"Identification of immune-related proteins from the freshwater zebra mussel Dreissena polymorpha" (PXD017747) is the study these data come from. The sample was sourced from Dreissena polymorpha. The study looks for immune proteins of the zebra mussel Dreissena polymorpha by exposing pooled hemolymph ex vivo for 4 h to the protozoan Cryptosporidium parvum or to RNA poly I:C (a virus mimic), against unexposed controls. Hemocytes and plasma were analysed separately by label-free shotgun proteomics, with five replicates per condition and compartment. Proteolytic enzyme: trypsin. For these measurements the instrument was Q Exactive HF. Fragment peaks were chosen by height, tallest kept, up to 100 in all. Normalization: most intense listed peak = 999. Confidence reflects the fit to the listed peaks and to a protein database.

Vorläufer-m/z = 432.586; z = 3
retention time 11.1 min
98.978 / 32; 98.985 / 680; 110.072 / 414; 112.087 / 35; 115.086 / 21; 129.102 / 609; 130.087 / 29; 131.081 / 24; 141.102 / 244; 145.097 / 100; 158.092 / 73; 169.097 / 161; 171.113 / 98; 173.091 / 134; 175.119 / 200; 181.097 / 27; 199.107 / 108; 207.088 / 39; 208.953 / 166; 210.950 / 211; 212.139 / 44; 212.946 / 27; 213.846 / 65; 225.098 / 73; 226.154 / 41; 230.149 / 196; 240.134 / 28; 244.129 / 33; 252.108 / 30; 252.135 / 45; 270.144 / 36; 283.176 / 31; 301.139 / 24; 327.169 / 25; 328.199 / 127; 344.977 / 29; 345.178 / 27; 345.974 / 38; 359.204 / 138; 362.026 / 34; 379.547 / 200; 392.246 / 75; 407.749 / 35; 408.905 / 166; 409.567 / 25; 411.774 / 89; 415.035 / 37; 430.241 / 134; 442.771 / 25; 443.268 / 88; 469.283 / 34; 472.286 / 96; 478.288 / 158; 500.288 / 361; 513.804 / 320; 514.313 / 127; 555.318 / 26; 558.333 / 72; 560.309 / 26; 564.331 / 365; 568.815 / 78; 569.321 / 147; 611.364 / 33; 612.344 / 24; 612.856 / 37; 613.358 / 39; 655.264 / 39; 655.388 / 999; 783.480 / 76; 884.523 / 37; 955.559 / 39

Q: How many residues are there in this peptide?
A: A total of 13 residues.

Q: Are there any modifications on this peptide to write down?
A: No, there is none to report.

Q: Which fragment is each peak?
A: y1 175.119, y3 359.204, y4 430.241, y5 558.333, y6 655.388, y6++ 328.199, y7 783.480, y7++ 392.246, y8 884.523, y8++ 442.771, y9 955.559, y9++ 478.288, y10++ 513.804, y11++ 564.331, y12++ 612.856, y12+++ 408.905, b2 169.097, b3 270.144, b10++ 469.283, y1-NH3 158.092, y11-H2O++ 555.318, b3-H2O 252.135, a2 141.102, int(TA-CO) 145.097, int(PT-CO) 171.113, int(TA) 173.091, int(PT-H2O) 181.097, int(PT) 199.107, int(TK-H2O) 212.139, int(KP) 226.154, int(TK) 230.149, int(TAA) 244.129, int(TAAT) 345.178, Imm-R-NH3 112.087, y12++ 13C 613.358

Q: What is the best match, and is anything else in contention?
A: APTAATKPKAPSR (prob. 99%)